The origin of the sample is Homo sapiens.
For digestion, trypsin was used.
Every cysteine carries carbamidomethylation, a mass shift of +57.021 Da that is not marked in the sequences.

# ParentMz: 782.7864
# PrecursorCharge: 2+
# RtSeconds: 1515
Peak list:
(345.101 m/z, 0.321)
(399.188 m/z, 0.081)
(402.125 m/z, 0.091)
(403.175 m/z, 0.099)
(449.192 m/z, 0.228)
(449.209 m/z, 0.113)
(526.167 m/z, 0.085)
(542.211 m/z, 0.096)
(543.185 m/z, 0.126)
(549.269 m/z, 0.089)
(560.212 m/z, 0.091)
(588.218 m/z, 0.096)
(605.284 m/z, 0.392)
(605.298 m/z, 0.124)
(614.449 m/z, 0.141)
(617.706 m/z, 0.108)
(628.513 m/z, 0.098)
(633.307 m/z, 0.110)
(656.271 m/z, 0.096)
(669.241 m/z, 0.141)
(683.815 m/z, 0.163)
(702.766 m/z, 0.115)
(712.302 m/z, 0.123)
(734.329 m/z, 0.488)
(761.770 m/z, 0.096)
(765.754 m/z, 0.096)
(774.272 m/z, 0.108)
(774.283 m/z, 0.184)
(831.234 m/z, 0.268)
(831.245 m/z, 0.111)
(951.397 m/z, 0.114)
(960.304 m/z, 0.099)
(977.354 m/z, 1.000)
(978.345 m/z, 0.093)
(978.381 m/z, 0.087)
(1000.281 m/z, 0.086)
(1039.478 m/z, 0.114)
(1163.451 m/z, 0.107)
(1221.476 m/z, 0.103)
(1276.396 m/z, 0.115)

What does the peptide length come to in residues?
It has 12 residues.

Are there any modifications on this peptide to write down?
Yes, this peptide has phosphorylation on Y6.

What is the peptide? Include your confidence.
{"NDDGWY[+79.9663]EGVCNR": 0.99}

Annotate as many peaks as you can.
ion	m/z
b3	345.101
b4	402.125
y3	449.192
y5	605.284
y6	734.329
prec-NH3++	774.272
b6	831.234
y7	977.354
b8-NH3	1000.281
b10	1276.396

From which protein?
Abl interactor 1 (ABI1, Q8IZP0), residues 479 to 490.

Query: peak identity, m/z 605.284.
mz=605.284; ion=y5; description=the last 5 residues (GVCNR), charge 1+

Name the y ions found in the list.
y3, y5, y6 and y7.